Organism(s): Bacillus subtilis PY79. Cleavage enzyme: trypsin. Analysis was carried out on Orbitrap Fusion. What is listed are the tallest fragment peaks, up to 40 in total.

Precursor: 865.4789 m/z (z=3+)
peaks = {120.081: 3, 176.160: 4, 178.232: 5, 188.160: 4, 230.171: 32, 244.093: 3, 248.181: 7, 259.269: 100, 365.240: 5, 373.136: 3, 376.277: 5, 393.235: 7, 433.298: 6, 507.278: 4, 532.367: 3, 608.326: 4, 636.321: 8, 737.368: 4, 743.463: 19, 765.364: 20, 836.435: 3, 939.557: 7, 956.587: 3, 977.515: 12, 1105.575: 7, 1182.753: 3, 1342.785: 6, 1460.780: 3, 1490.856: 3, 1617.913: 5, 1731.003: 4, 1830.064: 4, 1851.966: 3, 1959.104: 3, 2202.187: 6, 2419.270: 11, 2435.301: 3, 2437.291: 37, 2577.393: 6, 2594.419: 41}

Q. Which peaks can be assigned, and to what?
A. 376.277 y(1) | 433.298 y(2) | 532.367 y(3) | 743.463 y(5) | 956.587 y(7) | 1182.753 y(9) | 1342.785 y(10) | 1617.913 y(12) | 1731.003 y(13) | 1830.064 y(14) | 1959.104 y(15) | 2202.187 y(17) | 393.235 b(1) | 507.278 b(2) | 636.321 b(3) | 765.364 b(4) | 977.515 b(6) | 1105.575 b(7) | 1851.966 b(13) | 939.557 y(7)-NH3 | 365.240 a(1) | 608.326 a(3) | 737.368 a(4) | 2594.419 p | 373.136 int. NEE | 120.081 imm(F) | 230.171 intact tag

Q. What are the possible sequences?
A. [TMT6plex]-YNEEVIQFC[Carbamidomethyl]LIGRPNVGK[TMT6plex]
Conf.: 0.99

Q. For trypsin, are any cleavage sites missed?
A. Count: 0.

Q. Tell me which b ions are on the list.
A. b1, b2, b3, b4, b6, b7 and b13.

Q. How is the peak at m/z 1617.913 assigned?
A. m/z 1617.913: y(12), the last 12 residues (QFCLIGRPNVGK), charge 1+.